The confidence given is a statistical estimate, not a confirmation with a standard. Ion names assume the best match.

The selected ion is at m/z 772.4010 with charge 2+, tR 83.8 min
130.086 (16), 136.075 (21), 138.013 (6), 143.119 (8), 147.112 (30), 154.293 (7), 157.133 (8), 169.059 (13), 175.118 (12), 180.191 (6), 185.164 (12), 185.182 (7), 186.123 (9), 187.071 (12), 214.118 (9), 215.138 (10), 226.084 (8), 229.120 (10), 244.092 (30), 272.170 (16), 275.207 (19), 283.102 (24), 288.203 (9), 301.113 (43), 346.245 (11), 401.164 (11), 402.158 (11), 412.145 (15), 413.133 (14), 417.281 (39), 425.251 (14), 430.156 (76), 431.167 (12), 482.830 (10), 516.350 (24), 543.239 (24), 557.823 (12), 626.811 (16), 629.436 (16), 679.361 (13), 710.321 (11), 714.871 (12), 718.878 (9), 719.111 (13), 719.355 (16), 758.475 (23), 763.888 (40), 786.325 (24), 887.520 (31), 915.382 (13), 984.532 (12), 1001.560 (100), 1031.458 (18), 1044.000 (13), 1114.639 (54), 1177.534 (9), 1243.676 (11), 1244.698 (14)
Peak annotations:
147.112 → y1
275.207 → y2
346.245 → y3
417.281 → y4
516.350 → y5
629.436 → y6
758.475 → y7
887.520 → y8
1001.560 → y9
1114.639 → y10
557.823 → y10 2+
1243.676 → y11
679.361 → y12 2+
187.071 → b2
301.113 → b3
430.156 → b4
543.239 → b5
786.325 → b7
130.086 → y1-NH3
984.532 → y9-NH3
169.059 → b2-H2O
283.102 → b3-H2O
412.145 → b4-H2O
413.133 → b4-NH3
402.158 → a4
763.888 → precursor-NH3 2+
244.092 → int. NE
Best hit: [+27.9949]-SANELNEELVAAKK - 85%; S[+27.9949]ANELNEELVAAKK - 5%
These differ only in where the modification sits.
Modifications: formylation on the N-terminus
Calculated mass: 1542.7890 Da
Backbone bonds with an ion: 12 of 13
Neutral mass: 1542.787 Da

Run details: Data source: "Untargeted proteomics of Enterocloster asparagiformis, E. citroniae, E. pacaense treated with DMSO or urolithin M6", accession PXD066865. Sample conditions: material: cell lysate; treatment: vehicle (DMSO); time: 4 h. Digestion was done with trypsin. The mass spectrometer used for acquisition was Orbitrap Fusion.